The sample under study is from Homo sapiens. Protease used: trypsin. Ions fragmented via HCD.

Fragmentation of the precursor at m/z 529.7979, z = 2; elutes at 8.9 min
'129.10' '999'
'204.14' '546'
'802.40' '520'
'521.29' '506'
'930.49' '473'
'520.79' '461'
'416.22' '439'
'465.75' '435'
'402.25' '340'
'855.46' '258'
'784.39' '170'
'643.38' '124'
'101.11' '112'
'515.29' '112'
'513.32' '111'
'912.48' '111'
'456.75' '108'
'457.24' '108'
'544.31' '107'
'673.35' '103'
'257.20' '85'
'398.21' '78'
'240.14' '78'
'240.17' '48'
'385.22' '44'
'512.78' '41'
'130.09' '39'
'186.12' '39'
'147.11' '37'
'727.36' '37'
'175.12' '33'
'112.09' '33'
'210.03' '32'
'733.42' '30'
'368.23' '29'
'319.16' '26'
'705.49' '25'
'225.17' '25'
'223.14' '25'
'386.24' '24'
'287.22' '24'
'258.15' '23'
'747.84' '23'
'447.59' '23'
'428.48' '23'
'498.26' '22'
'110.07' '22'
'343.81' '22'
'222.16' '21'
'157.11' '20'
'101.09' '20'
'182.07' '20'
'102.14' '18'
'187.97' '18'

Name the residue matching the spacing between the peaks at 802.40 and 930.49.
It works out to 128.09, which fits lysine (K) (residue mass 128.09).

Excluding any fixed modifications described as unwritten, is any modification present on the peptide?
Yes, the peptide is modified: deamidation on N7.

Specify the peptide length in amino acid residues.
9 residues.

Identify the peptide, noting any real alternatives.
KKEEKPN[Deamidated]GK [high, 99%]

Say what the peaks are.
101.11 a1; 129.10 y1-H2O; 130.09 y1-NH3; 147.11 y1; 186.12 y2-H2O; 204.14 y2; 240.17 b2-NH3; 257.20 b2; 258.15 b4(2+); 319.16 y3; 368.23 b3-H2O; 386.24 b3; 398.21 y4-H2O; 416.22 y4; 456.75 b8(2+); 457.24 y8-NH3(2+); 465.75 y8(2+); 498.26 b4-NH3; 515.29 b4; 520.79 prec-H2O(2+); 521.29 prec-NH3(2+); 544.31 y5; 643.38 b5; 673.35 y6; 784.39 y7-H2O; 802.40 y7; 855.46 b7; 912.48 b8; 930.49 y8

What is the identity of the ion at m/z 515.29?
The ion observed at m/z 515.29 is b4. It represents the first 4 residues (KKEE), charge 1+.

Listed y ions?
y1, y2, y3, y4, y5, y6, y7 and y8.

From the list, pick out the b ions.
b2, b3, b4, b5, b7 and b8.

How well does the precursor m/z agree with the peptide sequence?
The calculated value is m/z 529.7957, and the resulting error is +4.2 ppm.